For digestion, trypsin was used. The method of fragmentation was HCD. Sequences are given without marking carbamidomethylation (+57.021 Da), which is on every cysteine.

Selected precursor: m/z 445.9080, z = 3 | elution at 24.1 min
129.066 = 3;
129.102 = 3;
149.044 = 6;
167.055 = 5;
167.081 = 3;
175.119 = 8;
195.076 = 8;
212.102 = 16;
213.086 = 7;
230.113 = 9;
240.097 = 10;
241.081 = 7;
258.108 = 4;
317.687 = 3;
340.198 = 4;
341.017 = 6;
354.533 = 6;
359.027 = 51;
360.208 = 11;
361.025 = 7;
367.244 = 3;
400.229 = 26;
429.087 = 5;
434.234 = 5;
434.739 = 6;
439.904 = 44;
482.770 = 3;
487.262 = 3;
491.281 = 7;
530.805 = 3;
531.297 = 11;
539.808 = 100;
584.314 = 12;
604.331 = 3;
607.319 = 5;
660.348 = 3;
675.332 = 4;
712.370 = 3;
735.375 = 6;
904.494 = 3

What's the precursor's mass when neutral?
Result 1334.702 Da; calc: (m/z − 1.00728) × 3.

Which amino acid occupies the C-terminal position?
The residue is arginine (R).

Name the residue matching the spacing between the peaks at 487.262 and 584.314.
That is a gap of 97.052, so it matches proline (P) (residue mass 97.053).

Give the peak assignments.
175.119 = y1; 400.229 = y3; 487.262 = y4; 584.314 = y5; 712.370 = y6; 434.739 = y7^2; 491.281 = y8^2; 539.808 = y9^2; 360.208 = y9^3; 604.331 = y10^2; 258.108 = b2; 482.770 = y8-NH3^2; 530.805 = y9-H2O^2; 531.297 = y9-NH3^2; 240.097 = b2-H2O; 241.081 = b2-NH3; 607.319 = b5-NH3; 735.375 = b6-NH3; 230.113 = a2; 439.904 = precursor-H2O^3; 367.244 = int PLR

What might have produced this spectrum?
QEPLRQPSPQR
P(correct): 0.99
Next best: none